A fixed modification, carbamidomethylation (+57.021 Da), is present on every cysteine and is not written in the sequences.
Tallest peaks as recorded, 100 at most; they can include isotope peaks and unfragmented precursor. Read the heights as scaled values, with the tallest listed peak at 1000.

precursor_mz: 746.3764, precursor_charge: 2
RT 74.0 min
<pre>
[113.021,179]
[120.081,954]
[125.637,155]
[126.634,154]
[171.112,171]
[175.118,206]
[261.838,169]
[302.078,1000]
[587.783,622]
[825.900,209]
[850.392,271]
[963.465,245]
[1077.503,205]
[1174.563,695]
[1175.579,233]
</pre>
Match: AVFPNLSDTAATER, probability 90%
Mods: none; Elemental formula: C64H102N18O23; Precursor error: +1.2 ppm; Matched intensity: 62%; Bond coverage: 6 of 13; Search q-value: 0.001; Protein match: Aminopeptidase (BSQ49_02195, A0A3Q8CCB8); Protein positions: 157-170; Measured neutral mass: 1490.738 Da; Order taken from the database: A1-V2, S7-E13
Ion assignments:
- y1, 175.12
- y8, 850.39
- y9, 963.47
- y10, 1077.50
- y11, 1174.56
- y11++, 587.78
- b2, 171.11
- imm F, 120.08

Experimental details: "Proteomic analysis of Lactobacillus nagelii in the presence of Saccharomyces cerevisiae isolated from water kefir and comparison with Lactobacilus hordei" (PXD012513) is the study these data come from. The proteins were cleaved with trypsin. Instrument: Q Exactive HF; fragmentation: HCD.